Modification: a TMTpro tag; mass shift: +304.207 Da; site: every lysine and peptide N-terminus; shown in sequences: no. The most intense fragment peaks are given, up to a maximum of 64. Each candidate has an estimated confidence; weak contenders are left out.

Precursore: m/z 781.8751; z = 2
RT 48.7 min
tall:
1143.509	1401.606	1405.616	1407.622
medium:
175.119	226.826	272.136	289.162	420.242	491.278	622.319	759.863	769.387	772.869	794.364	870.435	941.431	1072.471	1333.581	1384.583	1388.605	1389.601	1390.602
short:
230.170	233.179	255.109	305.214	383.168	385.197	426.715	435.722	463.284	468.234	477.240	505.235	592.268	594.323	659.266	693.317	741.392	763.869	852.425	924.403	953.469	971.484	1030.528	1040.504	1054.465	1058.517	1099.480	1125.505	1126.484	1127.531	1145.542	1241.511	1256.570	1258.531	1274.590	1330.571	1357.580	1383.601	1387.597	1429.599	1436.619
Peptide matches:
1. DAMFTTSSENR (prob. 99%)
Modified residues: only the fixed ones; Precursor error: -0.7 ppm; Backbone bonds with an ion: 10 of 10; Order not shown by the fragments: none
Identified fragments: 175.12 [y1] | 289.16 [y2] | 505.24 [y4] | 592.27 [y5] | 693.32 [y6] | 794.36 [y7] | 941.43 [y8] | 1072.47 [y9] | 1143.51 [y10] | 420.24 [b1] | 491.28 [b2] | 622.32 [b3] | 769.39 [b4] | 870.44 [b5] | 971.48 [b6] | 1058.52 [b7] | 1145.54 [b8] | 1274.59 [b9] | 272.14 [y2-NH3] | 924.40 [y8-NH3] | 1054.47 [y9-H2O] | 1125.51 [y10-H2O] | 1126.48 [y10-NH3] | 852.43 [b5-H2O] | 953.47 [b6-H2O] | 1040.50 [b7-H2O] | 1127.53 [b8-H2O] | 1256.57 [b9-H2O] | 463.28 [a2] | 594.32 [a3] | 741.39 [a4] | 772.87 [precursor-H2O²⁺] | 305.21 [tag ion]

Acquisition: Proteins were digested with trypsin. Instrument of acquisition: Orbitrap Fusion Lumos.